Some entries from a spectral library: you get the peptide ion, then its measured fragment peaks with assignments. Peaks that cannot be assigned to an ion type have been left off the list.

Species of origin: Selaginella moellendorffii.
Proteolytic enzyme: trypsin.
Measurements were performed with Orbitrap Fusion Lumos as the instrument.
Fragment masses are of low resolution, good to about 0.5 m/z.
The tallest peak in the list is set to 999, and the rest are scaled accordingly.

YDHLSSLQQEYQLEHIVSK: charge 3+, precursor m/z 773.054
416.24 <88> [b(3)]
529.38 <106> [b(4)]
680.64 <999> [y(17)^3]
747.07 <417> [b(12)^2]
751.38 <88> [y(12)^2]
808.09 <85> [y(13)^2]
825.63 <131> [y(7)]
826.72 <90> [y(7) 13C]
851.84 <176> [y(14)^2]
895.35 <959> [y(15)^2]
936.88 <163> [b(15)^2]
951.93 <542> [y(16)^2]
993.33 <214> [b(16)^2]
1020.48 <133> [y(17)^2]
1042.89 <319> [b(17)^2]
1116.83 <161> [y(9)]
1117.90 <73> [y(9) 13C]
Confidence in the match: 0.99

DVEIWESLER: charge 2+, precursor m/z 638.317
187.22 <71> [a(2)]
215.16 <72> [b(2)]
344.19 <289> [b(3)]
417.48 <84> [y(3)]
457.38 <324> [b(4)]
504.44 <262> [y(4)]
505.35 <64> [y(4) 13C]
531.54 <215> [y(8)^2]
615.39 <210> [y(5)-H2O or a(5)]
629.66 <844> [precursor-H2O^2]
633.49 <67> [y(5)]
772.43 <182> [b(6)]
802.61 <43> [y(6)-NH3]
819.58 <999> [y(6)]
820.64 <352> [y(6) 13C]
859.55 <64> [b(7)]
932.66 <329> [y(7)]
933.73 <108> [y(7) 13C]
954.64 <41> [b(8)-H2O]
972.69 <97> [b(8)]
973.70 <47> [b(8) 13C]
1061.80 <309> [y(8)]
1062.73 <84> [y(8) 13C]
Confidence in the match: 0.99

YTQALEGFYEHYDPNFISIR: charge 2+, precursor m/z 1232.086
846.65 <999> [y(7)]
847.63 <453> [y(7) 13C]
961.80 <85> [y(8)]
962.84 <50> [y(8) 13C]
1124.83 <142> [y(9)]
1125.96 <122> [y(9) 13C]
1261.86 <219> [y(10)]
1262.88 <147> [y(10) 13C]
1339.94 <122> [b(11)]
1340.90 <48> [b(11) 13C]
1391.00 <164> [y(11)]
1391.95 <146> [y(11) 13C]
1502.92 <102> [b(12)]
1554.11 <156> [y(12)]
1555.05 <96> [y(12) 13C]
1618.06 <597> [b(13)]
1619.08 <591> [b(13) 13C]
1701.25 <81> [y(13)]
1702.19 <42> [y(13) 13C]
1758.19 <125> [y(14)]
1759.05 <101> [y(14) 13C]
1887.22 <115> [y(15)]
Confidence in the match: 0.99

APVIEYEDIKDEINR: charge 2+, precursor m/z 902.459
531.49 <329> [y(4)]
646.60 <327> [y(5)]
769.10 <565> [y(12)^2]
774.47 <606> [y(6)]
867.24 <906> [y(14)^2]
887.81 <999> [y(7)]
888.84 <240> [y(7) 13C]
893.69 <764> [precursor-H2O^2]
1002.72 <207> [y(8)]
1131.81 <369> [y(9)]
1273.89 <343> [b(11)]
1294.90 <682> [y(10)]
1295.90 <340> [y(10) 13C]
1423.98 <336> [y(11)]
1424.95 <224> [y(11) 13C]
1537.03 <207> [y(12)]
1636.12 <163> [y(13)]
Confidence in the match: 0.99